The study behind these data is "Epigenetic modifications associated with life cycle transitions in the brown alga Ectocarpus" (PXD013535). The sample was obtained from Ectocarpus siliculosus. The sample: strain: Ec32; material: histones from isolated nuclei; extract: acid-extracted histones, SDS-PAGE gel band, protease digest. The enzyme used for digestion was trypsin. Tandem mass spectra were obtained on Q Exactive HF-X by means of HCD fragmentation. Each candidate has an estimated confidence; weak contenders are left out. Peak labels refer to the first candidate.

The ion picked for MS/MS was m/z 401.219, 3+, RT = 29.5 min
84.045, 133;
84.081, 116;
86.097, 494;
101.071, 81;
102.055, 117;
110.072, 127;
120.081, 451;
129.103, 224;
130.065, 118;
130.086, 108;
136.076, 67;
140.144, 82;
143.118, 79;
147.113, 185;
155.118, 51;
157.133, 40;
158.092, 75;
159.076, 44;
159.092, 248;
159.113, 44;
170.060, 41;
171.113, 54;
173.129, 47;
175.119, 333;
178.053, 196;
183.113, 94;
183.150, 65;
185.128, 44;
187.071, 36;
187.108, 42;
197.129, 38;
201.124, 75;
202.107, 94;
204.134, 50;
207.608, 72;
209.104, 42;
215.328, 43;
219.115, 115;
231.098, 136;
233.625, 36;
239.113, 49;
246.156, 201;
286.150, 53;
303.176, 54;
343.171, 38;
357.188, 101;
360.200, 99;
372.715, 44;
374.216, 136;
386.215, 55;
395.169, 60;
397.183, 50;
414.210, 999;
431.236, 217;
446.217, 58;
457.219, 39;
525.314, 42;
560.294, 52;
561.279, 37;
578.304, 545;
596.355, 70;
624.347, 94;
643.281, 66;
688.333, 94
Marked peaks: {"175.12": "y1", "246.16": "y2", "360.20": "y3", "431.24": "y4", "578.30": "y5", "286.15": "b2", "414.21": "b3", "207.61": "b3++", "624.35": "b5", "386.22": "b6++", "158.09": "y1-NH3", "343.17": "y3-NH3", "561.28": "y5-NH3", "397.18": "b3-NH3", "596.36": "a5", "84.05": "immonium E-H2O", "86.10": "immonium L/I", "101.07": "immonium Q", "102.06": "immonium E", "120.08": "immonium F"}
Ranking:
#1 REQPLFANAR [very strong, 99%]
Molecular formula: C52H84N18O15; Share of listed intensity explained: 54%; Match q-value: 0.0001; Protein: CbbX (cbbX, D1J7C8); Residues: 247-256; Organism: Ectocarpus siliculosus; Residues whose order the peaks leave open: R1-E2, P4-L5
Probable co-eluting peptide: FTHAADWQAR (3+), giving y3 374.22, b4 457.22, y4 560.29, b6 643.28